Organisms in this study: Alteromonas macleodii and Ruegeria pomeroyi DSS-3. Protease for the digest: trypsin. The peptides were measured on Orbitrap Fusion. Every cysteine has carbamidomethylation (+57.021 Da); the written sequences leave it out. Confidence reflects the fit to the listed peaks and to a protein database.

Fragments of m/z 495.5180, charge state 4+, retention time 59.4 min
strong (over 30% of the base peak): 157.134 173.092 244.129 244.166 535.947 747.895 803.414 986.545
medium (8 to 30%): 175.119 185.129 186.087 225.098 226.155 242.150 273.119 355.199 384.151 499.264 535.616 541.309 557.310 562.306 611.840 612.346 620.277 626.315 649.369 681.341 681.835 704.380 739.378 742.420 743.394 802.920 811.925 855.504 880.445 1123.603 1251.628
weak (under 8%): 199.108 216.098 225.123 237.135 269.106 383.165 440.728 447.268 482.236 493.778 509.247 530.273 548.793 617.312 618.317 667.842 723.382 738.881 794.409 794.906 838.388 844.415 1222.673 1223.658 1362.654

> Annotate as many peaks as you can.
y2 +PK = 244.166 | y6 = 742.420 | y7 +I = 855.504 | y8 +M = 986.545 | y8²⁺ = 493.778 | y9 +H = 1123.603 | y9²⁺ = 562.306 | y10 +V = 1222.673 | y10²⁺ = 611.840 | y12²⁺ +GQ = 704.380 | y13²⁺ +S = 747.895 | y14²⁺ +Q = 811.925 | b2 +TA = 173.092 | b3 +A = 244.129 | y2-H2O = 226.155 | y3-H2O = 355.199 | y14-H2O²⁺ = 802.920 | y14-NH3²⁺ = 803.414 | b8-H2O = 739.378 | int(AL-CO) = 157.134 | int(AL) = 185.129 | int(GQ) = 186.087 | int(QS) = 216.098 | int(VH) = 237.135 | int(LQ) = 242.150 | int(HM) = 269.106 | int(QSG) = 273.119 | int(NRVE) = 499.264 | y10²⁺+i = 612.346

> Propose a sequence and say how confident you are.
TAALQSGQVHMINRVEPK
Certainty: 0.99
Alternative assignments: none